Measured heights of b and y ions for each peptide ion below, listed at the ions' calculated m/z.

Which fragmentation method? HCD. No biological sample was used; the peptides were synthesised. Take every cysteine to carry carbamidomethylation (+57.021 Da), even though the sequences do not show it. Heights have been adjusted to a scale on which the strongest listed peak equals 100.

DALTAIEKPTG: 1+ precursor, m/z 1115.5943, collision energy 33
177.087	2	y2
187.071	10	b2
274.140	47	y3
300.155	35	b3
401.203	49	b4
402.235	54	y4
472.240	100	b5
531.277	18	y5
585.324	41	b6
644.361	7	y6
714.367	14	b7
715.398	4	y7
816.446	3	y8
842.462	2	b8
939.515	7	b9
1000.567	2	y10
1040.562	2	b10

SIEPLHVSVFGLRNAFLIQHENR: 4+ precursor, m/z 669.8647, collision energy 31
175.119	12	y1
201.123	85	b2
278.135	10	y4++
289.162	17	y2
330.166	16	b3
342.165	7	y5++
398.707	6	y6++
418.204	13	y3
427.219	5	b4
555.263	47	y4
583.814	8	b11++
634.343	12	y16+++
667.366	21	y17+++
683.322	40	y5
713.052	56	y18+++
750.747	14	y19+++
775.428	7	b14++
776.430	18	b7
783.098	100	y20+++
784.426	17	y13++
796.406	10	y6
810.946	11	b15++
826.112	31	y21+++
857.960	11	y14++
884.481	24	b16++
941.023	25	b17++
951.011	34	y16++
997.565	10	b18++
1000.545	27	y17++
1061.594	7	b19++

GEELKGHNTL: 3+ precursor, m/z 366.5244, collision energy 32
132.102	97	y1
187.071	100	b2
233.150	52	y2
316.114	28	b3
376.190	19	b7++
541.273	33	y5
669.368	46	y6
751.373	19	b7

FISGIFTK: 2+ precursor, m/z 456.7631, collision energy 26
147.113	2	y1
248.160	7	y2
261.160	11	b2
326.687	1	y6++
348.192	1	b3
383.229	1	y7++
395.229	8	y3
405.213	2	b4
508.313	1	y4
518.297	1	b5
565.334	5	y5
652.366	100	y6
765.451	9	y7

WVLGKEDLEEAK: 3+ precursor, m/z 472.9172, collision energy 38
147.113	63	y1
218.150	100	y2
286.155	13	b2
347.193	33	y3
399.239	2	b3
456.261	6	b4
476.235	36	y4
481.245	24	y8++
509.756	39	y9++
535.779	1	b9++
566.298	23	y10++
589.319	41	y5
615.832	5	y11++
704.346	41	y6
713.398	1	b6
833.389	70	y7
961.484	9	y8
1018.505	39	y9
1131.589	3	y10

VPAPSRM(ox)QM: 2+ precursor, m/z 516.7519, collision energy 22
150.058	1	y1
197.128	13	b2
268.166	16	b3
278.117	1	y2
365.218	1	b4
383.173	15	y6++
418.691	12	y7++
425.152	1	y3
442.226	7	b8++
452.250	1	b5
467.218	100	y8++
581.253	1	y4
608.352	1	b6
668.285	2	y5
755.387	1	b7
765.338	30	y6
836.375	19	y7
883.445	1	b8
933.428	5	y8

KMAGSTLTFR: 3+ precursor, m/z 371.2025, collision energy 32
175.119	100	y1
260.143	3	b2
322.187	35	y2
331.180	3	b3
388.201	9	b4
423.235	94	y3
475.233	4	b5
536.319	18	y4
576.281	11	b6
637.367	3	y5

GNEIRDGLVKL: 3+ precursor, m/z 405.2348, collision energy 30
132.102	18	y1
172.072	55	b2
180.136	2	y3++
236.678	5	y4++
260.197	100	y2
301.114	9	b3
359.265	47	y3
400.753	72	y7++
457.295	45	y8++
472.349	4	y4
521.816	26	y9++
529.371	8	y5
644.398	5	y6
855.432	2	b8

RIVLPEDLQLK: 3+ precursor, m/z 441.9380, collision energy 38
147.113	21	y1
260.197	16	y2
270.192	25	b2
369.261	100	b3
388.255	6	y3
421.735	5	y7++
482.345	88	b4
501.340	11	y4
616.366	17	y5
708.440	2	b6
745.409	13	y6
823.467	3	b7
842.462	9	y7